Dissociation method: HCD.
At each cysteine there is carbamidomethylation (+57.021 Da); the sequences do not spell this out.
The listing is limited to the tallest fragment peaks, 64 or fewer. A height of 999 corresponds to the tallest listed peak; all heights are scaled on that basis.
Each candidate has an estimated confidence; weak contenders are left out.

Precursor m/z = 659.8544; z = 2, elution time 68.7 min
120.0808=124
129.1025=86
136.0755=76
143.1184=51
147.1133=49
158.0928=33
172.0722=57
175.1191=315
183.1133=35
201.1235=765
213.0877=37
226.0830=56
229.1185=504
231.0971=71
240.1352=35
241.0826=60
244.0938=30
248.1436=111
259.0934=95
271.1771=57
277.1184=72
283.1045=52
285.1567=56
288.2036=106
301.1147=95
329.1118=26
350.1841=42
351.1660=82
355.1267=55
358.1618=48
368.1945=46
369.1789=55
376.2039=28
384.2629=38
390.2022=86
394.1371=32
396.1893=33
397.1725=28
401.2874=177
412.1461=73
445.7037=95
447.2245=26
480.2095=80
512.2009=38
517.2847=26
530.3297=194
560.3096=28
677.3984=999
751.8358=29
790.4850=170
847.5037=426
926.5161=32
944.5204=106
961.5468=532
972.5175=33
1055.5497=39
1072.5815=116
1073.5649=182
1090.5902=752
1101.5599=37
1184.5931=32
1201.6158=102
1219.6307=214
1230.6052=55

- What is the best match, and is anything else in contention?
  VEENGIFELLR (confident)

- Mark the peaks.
  120.0808 = imm(F), 158.0928 = y1-NH3, 172.0722 = int. NG, 175.1191 = y1, 201.1235 = a2, 226.0830 = int. EN-H2O, 229.1185 = b2, 231.0971 = int. EE-CO, 241.0826 = int. EE-H2O, 244.0938 = int. EN, 259.0934 = int. EE, 271.1771 = y2-NH3, 277.1184 = int. FE, 283.1045 = int. ENG-H2O, 285.1567 = int. NGI, 288.2036 = y2, 301.1147 = int. ENG, 358.1618 = b3, 384.2629 = y3-NH3, 390.2022 = int. IFE, 401.2874 = y3, 447.2245 = int. GIFE, 512.2009 = b5-NH3, 530.3297 = y4, 677.3984 = y5, 790.4850 = y6, 847.5037 = y7, 944.5204 = y8-NH3, 961.5468 = y8, 1072.5815 = y9-H2O, 1073.5649 = y9-NH3, 1090.5902 = y9, 1201.6158 = y10-H2O, 1219.6307 = y10

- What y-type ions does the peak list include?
  y1, y2, y3, y4, y5, y6, y7, y8, y9 and y10.

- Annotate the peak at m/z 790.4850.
  Ion: y6. m/z: 790.4850. Corresponds to the last 6 residues (IFELLR), charge 1+.

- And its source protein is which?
  Plakophilin-3 (PKP3, Q9Y446), residues 400 to 410.

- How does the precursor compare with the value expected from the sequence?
  theoretical_mz=659.8537; error=+1.0 ppm.